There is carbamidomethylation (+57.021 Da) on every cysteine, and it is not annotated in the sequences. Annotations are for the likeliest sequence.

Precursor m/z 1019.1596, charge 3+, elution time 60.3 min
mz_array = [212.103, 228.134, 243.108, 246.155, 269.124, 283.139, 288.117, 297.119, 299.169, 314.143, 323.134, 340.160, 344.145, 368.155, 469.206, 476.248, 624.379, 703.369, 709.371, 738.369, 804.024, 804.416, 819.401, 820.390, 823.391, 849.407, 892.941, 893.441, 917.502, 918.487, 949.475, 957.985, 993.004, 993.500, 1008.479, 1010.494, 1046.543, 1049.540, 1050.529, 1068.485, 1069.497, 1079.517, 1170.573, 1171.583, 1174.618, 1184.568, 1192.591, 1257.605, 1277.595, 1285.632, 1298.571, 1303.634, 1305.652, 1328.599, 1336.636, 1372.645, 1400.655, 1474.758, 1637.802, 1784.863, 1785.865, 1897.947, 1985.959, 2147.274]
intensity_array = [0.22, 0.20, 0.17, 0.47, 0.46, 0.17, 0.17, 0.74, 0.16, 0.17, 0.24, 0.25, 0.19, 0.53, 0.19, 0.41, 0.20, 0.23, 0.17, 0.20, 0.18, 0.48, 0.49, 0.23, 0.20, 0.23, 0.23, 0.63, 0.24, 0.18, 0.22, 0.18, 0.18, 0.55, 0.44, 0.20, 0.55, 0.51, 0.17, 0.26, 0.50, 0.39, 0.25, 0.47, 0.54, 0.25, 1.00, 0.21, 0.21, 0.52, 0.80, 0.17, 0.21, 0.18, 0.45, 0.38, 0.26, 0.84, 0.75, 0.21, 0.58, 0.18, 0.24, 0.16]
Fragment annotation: internal NI (228.134), internal NAG (243.108), y2 (246.155), internal TGE (288.117), b4-NH3 (297.119), b4 (314.143), b5-NH3 (368.155), b6-NH3 (469.206), y4 (476.248), y6 (703.369), y12++ (709.371), y7 (804.416), y14++ (819.401), y15++ (892.941), y8 (917.502), y16++ (949.475), y17++ (993.004), y9 (1046.543), y18++ (1049.540), y21++ (1192.591), y23++ (1285.632), b15-H2O (1400.655), y13 (1474.758), y14 (1637.802), y15 (1784.863), y16 (1897.947)
Matches:
  ANAGATGEGNDLSLFYGNEKELTNITEAR (prob. 0.98)
Calculated monoisotopic mass: 3054.4530 Da
Cleavages seen: 16 of 28
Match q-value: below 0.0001
Protein's organism: Phaeodactylum tricornutum
Precursor neutral mass: 3054.457 Da

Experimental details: The origin of the sample is Phaeodactylum tricornutum. Cells grown in Mf medium, then 3 days iron-deficient ± 1 µM Ga(III)-DFCH; sonication with digitonin, acetone precipitation, trypsin digestion, ZipTip desalting; nanoLC C18 50 cm, 2 h gradient, Q Exactive Plus, HCD Top20 DDA. Sample details: material: cells. For digestion, trypsin was used. These spectra were measured on Q Exactive Plus.